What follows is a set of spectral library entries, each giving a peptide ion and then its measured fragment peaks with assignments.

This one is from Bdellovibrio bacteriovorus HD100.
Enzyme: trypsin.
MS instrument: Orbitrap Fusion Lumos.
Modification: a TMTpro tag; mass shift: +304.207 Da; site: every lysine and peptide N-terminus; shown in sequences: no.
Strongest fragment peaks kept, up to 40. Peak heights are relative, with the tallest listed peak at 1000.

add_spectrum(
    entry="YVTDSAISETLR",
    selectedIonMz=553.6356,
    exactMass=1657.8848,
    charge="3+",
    peaks={175.12: (98, "y1"), 185.06: 35, 217.08: (91, "int. TD"), 226.82: 122, 271.18: (49, "y2-NH3"), 286.10: 91, 300.12: (27, "int. SET-H2O"), 305.21: (35, "cleaved tag"), 318.13: (41, "int. SET"), 325.69: 95, 334.70: 41, 372.22: (49, "y3-NH3"), 383.21: 41, 389.25: (142, "y3"), 417.72: 36, 426.72: 34, 440.28: (81, "a1"), 467.28: 36, 468.28: (596, "b1"), 500.28: (28, "y4-H2O"), 518.29: (172, "y4"), 539.35: (49, "a2"), 566.35: 26, 567.35: (527, "b2"), 587.31: (55, "y5-H2O"), 605.32: (1000, "y5"), 650.38: (88, "b3-H2O"), 668.39: (145, "b3"), 700.40: (35, "y6-H2O"), 718.41: (457, "y6"), 783.42: (310, "b4"), 789.45: (140, "y7"), 852.44: (240, "b5-H2O"), 870.45: (165, "b5"), 876.48: (115, "y8"), 895.49: 39, 913.49: (49, "a6"), 923.48: (79, "b6-H2O"), 941.49: (190, "b6"), 991.50: (62, "y9")}
)
Probability correct: 99%